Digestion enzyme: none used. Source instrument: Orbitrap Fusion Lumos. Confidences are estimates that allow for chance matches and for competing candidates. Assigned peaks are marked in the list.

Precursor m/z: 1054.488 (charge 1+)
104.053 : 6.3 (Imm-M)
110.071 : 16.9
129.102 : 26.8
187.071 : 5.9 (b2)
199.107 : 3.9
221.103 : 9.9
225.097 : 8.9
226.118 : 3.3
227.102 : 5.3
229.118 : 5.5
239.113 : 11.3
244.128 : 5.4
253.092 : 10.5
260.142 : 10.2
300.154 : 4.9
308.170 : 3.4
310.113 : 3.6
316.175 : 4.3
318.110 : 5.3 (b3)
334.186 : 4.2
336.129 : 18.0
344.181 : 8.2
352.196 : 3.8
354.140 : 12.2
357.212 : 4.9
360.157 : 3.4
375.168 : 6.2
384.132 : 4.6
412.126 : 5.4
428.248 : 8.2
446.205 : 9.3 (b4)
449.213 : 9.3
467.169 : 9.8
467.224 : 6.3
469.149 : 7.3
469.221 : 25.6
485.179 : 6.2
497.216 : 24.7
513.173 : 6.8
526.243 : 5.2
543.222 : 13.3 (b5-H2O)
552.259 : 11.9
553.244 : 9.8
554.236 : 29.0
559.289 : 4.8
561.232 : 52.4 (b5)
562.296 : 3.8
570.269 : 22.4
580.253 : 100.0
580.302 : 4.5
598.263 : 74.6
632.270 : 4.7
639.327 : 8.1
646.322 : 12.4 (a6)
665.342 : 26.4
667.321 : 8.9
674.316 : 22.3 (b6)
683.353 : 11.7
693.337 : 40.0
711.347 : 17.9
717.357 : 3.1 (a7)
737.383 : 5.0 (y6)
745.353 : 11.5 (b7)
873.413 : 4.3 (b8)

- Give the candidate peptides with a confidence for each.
  DAMKDLAQY (firm, 99%)

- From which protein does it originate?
  Guanine nucleotide exchange factor VAV3 (VAV3, Q9UKW4, Homo sapiens), residues 359 to 367.

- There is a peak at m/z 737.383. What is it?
  For m/z 737.383, the assignment is y6: the last 6 residues (KDLAQY), charge 1+.

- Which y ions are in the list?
  y6.

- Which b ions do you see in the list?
  b2, b3, b4, b5, b6, b7 and b8.